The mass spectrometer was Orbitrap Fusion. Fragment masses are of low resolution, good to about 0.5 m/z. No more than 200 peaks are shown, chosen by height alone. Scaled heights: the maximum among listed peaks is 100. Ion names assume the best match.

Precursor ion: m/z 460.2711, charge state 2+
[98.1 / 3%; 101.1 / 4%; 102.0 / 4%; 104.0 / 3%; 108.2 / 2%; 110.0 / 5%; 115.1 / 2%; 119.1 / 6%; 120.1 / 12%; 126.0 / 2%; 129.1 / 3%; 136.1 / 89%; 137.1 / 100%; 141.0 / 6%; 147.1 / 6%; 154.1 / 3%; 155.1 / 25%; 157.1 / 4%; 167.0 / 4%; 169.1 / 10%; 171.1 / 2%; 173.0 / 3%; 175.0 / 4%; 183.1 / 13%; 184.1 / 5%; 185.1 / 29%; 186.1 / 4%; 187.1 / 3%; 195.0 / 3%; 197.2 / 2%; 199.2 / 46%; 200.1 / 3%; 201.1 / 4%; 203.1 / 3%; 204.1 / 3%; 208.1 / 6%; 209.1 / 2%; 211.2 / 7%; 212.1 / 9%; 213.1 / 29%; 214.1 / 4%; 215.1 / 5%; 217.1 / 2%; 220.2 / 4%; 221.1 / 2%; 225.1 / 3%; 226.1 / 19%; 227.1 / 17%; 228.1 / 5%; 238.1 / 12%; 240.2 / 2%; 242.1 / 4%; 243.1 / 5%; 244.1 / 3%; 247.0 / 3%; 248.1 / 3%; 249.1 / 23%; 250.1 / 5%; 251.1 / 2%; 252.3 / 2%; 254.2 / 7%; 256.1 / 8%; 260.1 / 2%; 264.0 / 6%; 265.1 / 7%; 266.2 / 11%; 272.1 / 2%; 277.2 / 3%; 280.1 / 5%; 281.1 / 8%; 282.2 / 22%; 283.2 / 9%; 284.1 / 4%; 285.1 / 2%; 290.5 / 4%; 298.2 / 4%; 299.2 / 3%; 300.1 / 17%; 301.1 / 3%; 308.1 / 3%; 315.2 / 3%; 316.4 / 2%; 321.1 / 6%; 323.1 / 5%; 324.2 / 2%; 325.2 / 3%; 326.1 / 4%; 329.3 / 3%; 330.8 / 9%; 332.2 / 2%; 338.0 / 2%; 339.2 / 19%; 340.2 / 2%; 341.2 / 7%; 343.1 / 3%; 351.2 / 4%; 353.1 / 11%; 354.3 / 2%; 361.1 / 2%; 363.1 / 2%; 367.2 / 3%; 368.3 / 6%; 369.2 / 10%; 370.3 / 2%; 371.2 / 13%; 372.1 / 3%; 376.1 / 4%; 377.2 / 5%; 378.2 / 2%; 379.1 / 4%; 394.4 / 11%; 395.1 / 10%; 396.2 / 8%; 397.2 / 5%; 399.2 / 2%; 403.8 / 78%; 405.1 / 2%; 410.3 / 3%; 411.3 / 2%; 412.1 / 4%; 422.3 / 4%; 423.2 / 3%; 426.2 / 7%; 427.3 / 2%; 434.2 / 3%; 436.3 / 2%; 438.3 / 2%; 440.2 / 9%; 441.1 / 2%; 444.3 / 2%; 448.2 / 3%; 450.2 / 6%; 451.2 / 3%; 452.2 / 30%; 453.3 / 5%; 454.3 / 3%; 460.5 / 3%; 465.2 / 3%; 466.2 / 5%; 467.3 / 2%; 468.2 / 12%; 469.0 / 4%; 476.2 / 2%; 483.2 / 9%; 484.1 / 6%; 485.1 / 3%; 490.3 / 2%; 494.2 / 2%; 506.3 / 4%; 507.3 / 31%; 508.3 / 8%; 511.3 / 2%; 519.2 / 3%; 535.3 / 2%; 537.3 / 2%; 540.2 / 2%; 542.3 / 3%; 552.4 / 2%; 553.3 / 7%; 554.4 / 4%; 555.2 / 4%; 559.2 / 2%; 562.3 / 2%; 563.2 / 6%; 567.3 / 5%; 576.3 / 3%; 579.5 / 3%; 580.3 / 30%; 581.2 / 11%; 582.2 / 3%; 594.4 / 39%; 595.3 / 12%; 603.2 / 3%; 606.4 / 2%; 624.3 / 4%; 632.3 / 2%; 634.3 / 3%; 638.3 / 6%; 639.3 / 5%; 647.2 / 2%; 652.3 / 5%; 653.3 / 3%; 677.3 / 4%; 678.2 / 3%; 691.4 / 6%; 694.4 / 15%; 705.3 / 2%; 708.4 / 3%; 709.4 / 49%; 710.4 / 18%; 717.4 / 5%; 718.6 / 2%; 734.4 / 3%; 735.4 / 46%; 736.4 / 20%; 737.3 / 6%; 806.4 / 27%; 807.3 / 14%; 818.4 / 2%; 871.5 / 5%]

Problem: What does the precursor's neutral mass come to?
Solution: Computed: 918.528 Da. Method: (m/z − 1.00728) × 2.

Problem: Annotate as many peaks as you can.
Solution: [(137.1, "y1-H2O"), (155.1, "y1"), (183.1, "a2"), (211.2, "b2"), (226.1, "y2"), (308.1, "b3-H2O"), (339.2, "y3"), (403.8, "y8++"), (410.3, "y4"), (452.2, "parent-NH3++"), (507.3, "y5"), (508.3, "y5 isotope"), (563.2, "b6-H2O"), (594.4, "y6"), (595.3, "y6 isotope"), (694.4, "b7"), (709.4, "y7"), (710.4, "y7 isotope"), (806.4, "y8"), (807.3, "y8 isotope")]

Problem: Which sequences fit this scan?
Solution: {"LPDSPALAK[Label:13C(6)15N(2)]": "99%"}

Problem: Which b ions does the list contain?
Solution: b2 and b7.

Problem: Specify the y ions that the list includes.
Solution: y1, y2, y3, y4, y5, y6, y7 and y8.

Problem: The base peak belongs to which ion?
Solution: Assignment for m/z 137.1: y1-H2O, i.e. the last residue (K), charge 1+ after loss of water.

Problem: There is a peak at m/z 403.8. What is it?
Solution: Ion: y8++. m/z: 403.8. Corresponds to the last 8 residues (PDSPALAK), charge 2+.